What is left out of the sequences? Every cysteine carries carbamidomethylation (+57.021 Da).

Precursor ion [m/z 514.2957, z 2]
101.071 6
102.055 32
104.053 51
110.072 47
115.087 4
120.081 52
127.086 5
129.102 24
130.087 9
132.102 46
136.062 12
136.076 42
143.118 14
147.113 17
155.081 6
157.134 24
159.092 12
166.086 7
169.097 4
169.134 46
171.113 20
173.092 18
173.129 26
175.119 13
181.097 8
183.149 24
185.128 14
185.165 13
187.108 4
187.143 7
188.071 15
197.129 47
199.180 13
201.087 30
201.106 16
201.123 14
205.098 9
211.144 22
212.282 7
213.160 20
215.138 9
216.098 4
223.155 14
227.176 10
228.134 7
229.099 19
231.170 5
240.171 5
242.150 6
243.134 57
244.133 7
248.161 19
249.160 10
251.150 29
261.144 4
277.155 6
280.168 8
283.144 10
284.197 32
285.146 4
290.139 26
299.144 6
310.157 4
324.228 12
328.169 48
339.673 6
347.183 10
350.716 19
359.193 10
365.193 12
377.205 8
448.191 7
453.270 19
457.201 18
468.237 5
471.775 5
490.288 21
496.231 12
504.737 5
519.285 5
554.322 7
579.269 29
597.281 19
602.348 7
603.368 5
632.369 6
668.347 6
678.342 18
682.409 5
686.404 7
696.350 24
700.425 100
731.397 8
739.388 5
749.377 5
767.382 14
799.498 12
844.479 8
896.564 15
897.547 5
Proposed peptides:
- MPVPILETK (99%)
PTMs: none; Calculated mass: 1026.5784 Da; Mass error: -1.5 ppm; Explained intensity: 28%; Cleavages seen: 7 of 8; Protein match: Acetyl-CoA carboxylase (ACC1, Q00955); Residues the ladder does not order: M1-P2
Assignments: 102.06 E immonium | 104.05 M immonium | 129.10 y1-H2O | 130.09 y1-NH3 | 147.11 y1 | 201.11 a2 | 229.10 b2 | 248.16 y2 | 310.16 b3-H2O | 324.23 internal PIL | 328.17 b3 | 350.72 y6²⁺ | 359.19 y3-H2O | 377.21 y3 | 453.27 internal PILE | 490.29 y4 | 554.32 internal PILET | 603.37 y5 | 682.41 y6-H2O | 700.43 y6 | 799.50 y7

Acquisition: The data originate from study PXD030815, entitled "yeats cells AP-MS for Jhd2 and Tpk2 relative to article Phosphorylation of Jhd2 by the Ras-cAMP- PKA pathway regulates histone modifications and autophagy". The sample derives from Saccharomyces cerevisiae. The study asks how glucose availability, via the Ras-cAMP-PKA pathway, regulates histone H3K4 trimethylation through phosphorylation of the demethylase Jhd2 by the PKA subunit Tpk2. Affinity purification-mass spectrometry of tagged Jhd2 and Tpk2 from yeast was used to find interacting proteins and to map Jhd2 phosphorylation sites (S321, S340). Conditions of this sample: material: affinity-purified protein complexes from cell lysate; medium: YPD rich medium; time: grown to OD600 1.0; extract: anti-FLAG or IgG bead affinity purification, on-bead trypsin digest. The enzyme used for digestion was trypsin. The instrument in this experiment was Q Exactive HF; ions were fragmented by HCD.